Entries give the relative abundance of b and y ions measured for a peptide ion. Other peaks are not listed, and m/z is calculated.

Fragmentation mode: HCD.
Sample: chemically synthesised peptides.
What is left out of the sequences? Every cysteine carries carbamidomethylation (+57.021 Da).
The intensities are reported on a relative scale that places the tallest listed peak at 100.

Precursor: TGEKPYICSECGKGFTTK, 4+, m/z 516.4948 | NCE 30
    147.113: 39 <y1>
    159.076: 24 <b2>
    175.108: 7 <y3(2+)>
    248.160: 5 <y2>
    288.119: 5 <b3>
    338.669: 4 <b6(2+)>
    349.208: 6 <y3>
    395.211: 6 <b7(2+)>
    416.214: 5 <b4>
    425.522: 10 <y11(3+)>
    449.726: 11 <y8(2+)>
    513.267: 5 <b5>
    514.247: 7 <y9(2+)>
    549.922: 8 <y14(3+)>
    553.298: 13 <y5>
    557.763: 32 <y10(2+)>
    592.620: 14 <y15(3+)>
    637.779: 100 <y11(2+)>
    654.641: 63 <y17(3+)>
    676.330: 56 <b6>
    694.321: 10 <y12(2+)>
    738.414: 8 <y7>
    775.853: 6 <y13(2+)>
    789.414: 14 <b7>
    824.379: 55 <y14(2+)>
    898.445: 11 <y8>

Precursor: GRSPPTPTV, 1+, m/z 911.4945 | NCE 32
    214.130: 14 <b2>
    301.162: 33 <b3>
    316.187: 22 <y3>
    596.315: 7 <b6>
    611.340: 100 <y6>
    698.372: 14 <y7>
    794.416: 7 <b8>

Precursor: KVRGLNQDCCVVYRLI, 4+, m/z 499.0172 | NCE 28
    132.102: 5 <y1>
    228.171: 1 <b2>
    245.186: 2 <y2>
    282.679: 2 <y4(2+)>
    304.507: 4 <b8(3+)>
    332.213: 8 <y5(2+)>
    334.714: 1 <b6(2+)>
    357.850: 7 <b9(3+)>
    398.743: 8 <b7(2+)>
    401.287: 9 <y3>
    456.257: 26 <b8(2+)>
    461.763: 1 <y7(2+)>
    536.272: 37 <b9(2+)>
    554.377: 1 <b5>
    564.350: 95 <y4>
    583.628: 3 <b14(3+)>
    616.287: 51 <b10(2+)>
    621.322: 1 <b15(3+)>
    663.419: 100 <y5>
    665.821: 22 <b11(2+)>
    668.420: 1 <b6>
    715.356: 1 <b12(2+)>
    762.487: 11 <y6>
    796.479: 2 <b7>
    911.506: 2 <b8>

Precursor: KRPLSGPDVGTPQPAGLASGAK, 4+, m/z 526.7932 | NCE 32
    147.113: 8 <y1>
    218.150: 3 <y2>
    275.171: 4 <y3>
    285.203: 3 <b2>
    362.203: 12 <y4>
    386.222: 53 <y9(2+)>
    402.559: 9 <b12(3+)>
    426.240: 15 <b8(2+)>
    433.241: 16 <y5>
    445.246: 1 <b13(3+)>
    475.775: 11 <b9(2+)>
    498.777: 4 <y11(2+)>
    504.285: 20 <b10(2+)>
    554.809: 91 <b11(2+)>
    603.336: 57 <b12(2+)>
    603.346: 57 <y7>
    639.394: 4 <b6>
    659.357: 5 <y21(3+)>
    667.365: 37 <b13(2+)>
    674.383: 25 <y8>
    771.436: 100 <y9>
    779.920: 2 <b16(2+)>
    851.473: 7 <b8>
    899.495: 3 <y10>
    950.542: 3 <b9>
    1007.563: 4 <b10>
    1108.611: 5 <b11>

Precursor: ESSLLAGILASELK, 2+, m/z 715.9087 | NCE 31
    147.113: 7 <y1>
    217.082: 6 <b2>
    260.197: 8 <y2>
    304.114: 17 <b3>
    417.198: 13 <b4>
    476.271: 15 <y4>
    530.282: 7 <b5>
    547.309: 18 <y5>
    601.319: 4 <b6>
    658.341: 3 <b7>
    660.393: 27 <y6>
    771.425: 3 <b8>
    773.477: 12 <y7>
    830.498: 87 <y8>
    884.509: 2 <b9>
    901.535: 100 <y9>
    1014.619: 52 <y10>
    1127.703: 6 <y11>
    1214.735: 7 <y12>
    1301.767: 1 <y13>

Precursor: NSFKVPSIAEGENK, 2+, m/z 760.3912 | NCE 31
    147.113: 2 <y1>
    202.082: 7 <b2>
    261.156: 6 <y2>
    349.151: 19 <b3>
    390.198: 1 <y3>
    447.220: 11 <y4>
    472.738: 1 <y9(2+)>
    477.246: 7 <b4>
    576.314: 33 <b5>
    586.320: 3 <y11(2+)>
    647.299: 9 <y6>
    659.854: 5 <y12(2+)>
    673.367: 1 <b6>
    703.370: 2 <y13(2+)>
    760.384: 63 <y7>
    760.399: 63 <b7>
    847.416: 3 <y8>
    873.483: 2 <b8>
    944.468: 100 <y9>
    1043.537: 24 <y10>
    1073.563: 1 <b10>
    1171.632: 9 <y11>
    1259.627: 1 <b12>
    1318.700: 2 <y12>

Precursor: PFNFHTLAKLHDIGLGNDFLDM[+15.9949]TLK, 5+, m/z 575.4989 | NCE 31
    147.113: 17 <y1>
    245.128: 9 <b2>
    260.197: 8 <y2>
    312.157: 4 <y5(2+)>
    322.153: 4 <b5(2+)>
    359.171: 9 <b3>
    361.245: 7 <y3>
    368.699: 12 <y6(2+)>
    372.677: 12 <b6(2+)>
    429.219: 4 <b7(2+)>
    442.233: 5 <y7(2+)>
    464.737: 3 <b8(2+)>
    506.240: 5 <b4>
    508.280: 18 <y4>
    512.277: 9 <b13(3+)>
    531.284: 42 <b14(3+)>
    568.979: 36 <b15(3+)>
    587.986: 27 <b16(3+)>
    623.307: 93 <y5>
    626.000: 19 <b17(3+)>
    643.299: 4 <b5>
    649.340: 5 <y17(3+)>
    653.856: 5 <b11(2+)>
    664.343: 58 <b18(3+)>
    711.370: 11 <b12(2+)>
    736.391: 100 <y6>
    767.912: 15 <b13(2+)>
    796.423: 24 <b14(2+)>
    852.965: 14 <b15(2+)>
    881.475: 18 <b16(2+)>
    883.459: 12 <y7>
    938.497: 8 <b17(2+)>
    996.010: 21 <b18(2+)>

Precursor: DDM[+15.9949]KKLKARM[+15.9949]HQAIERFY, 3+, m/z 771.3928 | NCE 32
    182.081: 18 <y1>
    231.061: 17 <b2>
    378.097: 28 <b3>
    485.251: 15 <y3>
    719.356: 32 <y11(2+)>
    727.377: 21 <y5>
    747.371: 13 <b6>
    783.404: 80 <y12(2+)>
    798.414: 34 <y6>
    839.946: 100 <y13(2+)>
    903.993: 91 <y14(2+)>
    926.473: 24 <y7>
    968.041: 22 <y15(2+)>
    1063.532: 15 <y8>

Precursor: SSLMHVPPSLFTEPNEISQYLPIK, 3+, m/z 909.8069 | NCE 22
    147.113: 8 <y1>
    357.250: 54 <y3>
    470.334: 12 <y4>
    525.276: 7 <b10(2+)>
    598.810: 13 <b11(2+)>
    633.397: 6 <y5>
    649.334: 22 <b12(2+)>
    651.359: 100 <y11(2+)>
    655.323: 16 <b6>
    713.855: 20 <b13(2+)>
    715.880: 6 <y12(2+)>
    752.376: 4 <b7>
    766.404: 6 <y13(2+)>
    819.403: 5 <b15(2+)>
    839.938: 9 <y14(2+)>
    848.488: 21 <y7>
    883.925: 13 <b16(2+)>
    940.467: 12 <b17(2+)>
    961.572: 11 <y8>
    1049.545: 22 <b10>
    1129.544: 15 <b20(2+)>
    1186.086: 19 <b21(2+)>
    1196.613: 15 <b11>
    1301.710: 63 <y11>
    1426.703: 26 <b13>

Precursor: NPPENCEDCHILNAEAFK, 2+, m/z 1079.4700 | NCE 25
    212.103: 5 <b2>
    294.181: 3 <y2>
    365.218: 4 <y3>
    565.298: 3 <y5>
    679.341: 12 <y6>
    792.425: 12 <y7>
    905.509: 4 <y8>
    932.883: 13 <b16(2+)>
    973.922: 70 <y16(2+)>
    1006.417: 14 <b17(2+)>
    1022.449: 100 <y17(2+)>
    1202.599: 12 <y10>
    1946.837: 10 <y16>

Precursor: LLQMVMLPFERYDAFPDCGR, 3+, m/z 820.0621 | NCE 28
    175.119: 5 <y1>
    227.175: 26 <b2>
    355.234: 42 <b3>
    392.171: 16 <y3>
    486.274: 7 <b4>
    585.343: 12 <b5>
    604.251: 7 <y5>
    716.383: 10 <b6>
    815.359: 95 <y13(2+)>
    822.356: 11 <y7>
    871.901: 40 <y14(2+)>
    937.422: 100 <y15(2+)>
    986.956: 72 <y16(2+)>
    1052.476: 66 <y17(2+)>
    1116.505: 33 <y18(2+)>